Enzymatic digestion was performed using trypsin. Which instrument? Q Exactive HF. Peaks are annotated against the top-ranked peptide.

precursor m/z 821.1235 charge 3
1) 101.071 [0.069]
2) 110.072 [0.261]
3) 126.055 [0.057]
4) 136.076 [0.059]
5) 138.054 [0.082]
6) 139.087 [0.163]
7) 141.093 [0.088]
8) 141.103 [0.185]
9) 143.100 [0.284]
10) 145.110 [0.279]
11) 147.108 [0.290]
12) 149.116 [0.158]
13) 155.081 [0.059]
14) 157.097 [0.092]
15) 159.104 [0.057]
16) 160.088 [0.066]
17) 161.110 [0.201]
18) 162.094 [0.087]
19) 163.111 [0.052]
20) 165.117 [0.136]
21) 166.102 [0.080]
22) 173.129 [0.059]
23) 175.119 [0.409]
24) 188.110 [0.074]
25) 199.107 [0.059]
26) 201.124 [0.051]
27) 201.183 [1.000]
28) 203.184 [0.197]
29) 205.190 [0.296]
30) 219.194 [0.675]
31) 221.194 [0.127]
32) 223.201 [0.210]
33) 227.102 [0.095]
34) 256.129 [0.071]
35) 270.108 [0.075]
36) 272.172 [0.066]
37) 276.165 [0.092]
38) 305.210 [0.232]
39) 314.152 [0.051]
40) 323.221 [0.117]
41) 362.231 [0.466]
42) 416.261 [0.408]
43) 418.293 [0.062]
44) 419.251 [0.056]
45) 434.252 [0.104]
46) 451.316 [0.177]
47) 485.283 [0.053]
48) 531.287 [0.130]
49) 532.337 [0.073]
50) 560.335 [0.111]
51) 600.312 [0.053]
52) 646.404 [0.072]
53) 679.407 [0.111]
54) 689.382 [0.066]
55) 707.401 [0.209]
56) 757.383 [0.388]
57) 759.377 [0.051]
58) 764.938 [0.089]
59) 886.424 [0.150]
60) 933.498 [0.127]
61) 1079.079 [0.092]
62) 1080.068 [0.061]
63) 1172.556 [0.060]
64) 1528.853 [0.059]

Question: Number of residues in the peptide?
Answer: Its length is 16 residues.

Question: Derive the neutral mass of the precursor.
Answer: Neutral mass = 3 × (m/z − 1.00728) = 2460.349 Da.

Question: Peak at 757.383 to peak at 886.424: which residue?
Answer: Gap: 129.041 | Match: glutamate (E) | Residue mass: 129.043

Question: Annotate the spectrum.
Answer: 101.071 imm. Q, 175.119 y1, 305.210 tag ion, 362.231 b1, 416.261 y3, 531.287 y4, 532.337 a3, 560.335 b3, 679.407 a4, 707.401 b4, 757.383 y6, 764.938 y10^2, 886.424 y7, 933.498 b6, 1528.853 y10

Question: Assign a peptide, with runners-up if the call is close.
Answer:
  (itraq8)-GPTFPEPLK(itraq8)EPEDLQR (99%)

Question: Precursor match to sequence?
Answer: m/z (calc) = 821.1231; error = +0.5 ppm.

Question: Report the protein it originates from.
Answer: Uroporphyrinogen decarboxylase (A0A3Q1HYE7), residues 106 to 121 (shared; other genes: 1).

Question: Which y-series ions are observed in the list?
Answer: y1, y3, y4, y6, y7 and y10.

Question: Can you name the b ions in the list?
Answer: b1, b3, b4 and b6.